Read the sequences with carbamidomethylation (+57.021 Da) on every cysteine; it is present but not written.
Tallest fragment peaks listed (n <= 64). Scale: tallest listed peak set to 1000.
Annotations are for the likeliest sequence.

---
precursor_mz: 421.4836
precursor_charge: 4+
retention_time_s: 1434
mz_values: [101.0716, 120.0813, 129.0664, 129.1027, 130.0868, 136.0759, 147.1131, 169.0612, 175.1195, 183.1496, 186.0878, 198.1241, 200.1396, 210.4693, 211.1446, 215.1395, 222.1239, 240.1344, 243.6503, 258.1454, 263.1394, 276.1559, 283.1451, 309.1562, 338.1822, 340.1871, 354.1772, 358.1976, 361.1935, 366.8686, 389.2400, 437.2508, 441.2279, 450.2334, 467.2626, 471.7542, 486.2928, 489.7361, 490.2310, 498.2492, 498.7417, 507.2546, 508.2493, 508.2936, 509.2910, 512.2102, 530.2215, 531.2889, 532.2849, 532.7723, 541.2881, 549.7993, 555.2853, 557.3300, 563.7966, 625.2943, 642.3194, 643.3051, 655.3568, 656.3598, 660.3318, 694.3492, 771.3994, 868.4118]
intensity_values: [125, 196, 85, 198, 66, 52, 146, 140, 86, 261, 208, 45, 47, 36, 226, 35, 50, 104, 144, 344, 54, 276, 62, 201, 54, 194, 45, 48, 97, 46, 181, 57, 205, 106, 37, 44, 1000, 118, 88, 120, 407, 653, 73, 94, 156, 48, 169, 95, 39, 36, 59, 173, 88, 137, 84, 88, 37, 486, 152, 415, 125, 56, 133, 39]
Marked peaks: 101.0716: imm(Q); 129.1027: y1-H2O; 130.0868: y1-NH3; 147.1131: y1; 183.1496: int. PL-CO; 211.1446: int. PL; 243.6503: y4²⁺; 258.1454: y2-H2O; 276.1559: y2; 340.1871: int. PLE; 389.2400: y3; 441.2279: b7-H2O²⁺; 450.2334: b7²⁺; 486.2928: y4; 498.2492: b8-H2O²⁺; 498.7417: b8-NH3²⁺; 507.2546: b8²⁺; 512.2102: b4-H2O; 530.2215: b4; 555.2853: b9-NH3²⁺; 557.3300: y5; 563.7966: b9²⁺; 625.2943: b5-H2O; 643.3051: b5; 771.3994: b6
Match: ERDELKQNIAPLEK
ID confidence: very strong
PTMs: none; Chemical formula: C72H123N21O25; Monoisotopic mass: 1681.8999 Da; Mass error: +3.2 ppm; Matched intensity: 62%; Protein: Major antigen-like (LOC116302485, A0A6P8ILG1); Residues: 473-486; Measured neutral mass: 1681.905 Da; Order not fixed by the main ion series: E1-E4

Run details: Source organism: Actinia fragacea. The sample: extract: SDT buffer protein extract, trypsin digest. Proteins were digested with trypsin. Recorded with HCD fragmentation (instrument: Q Exactive HF).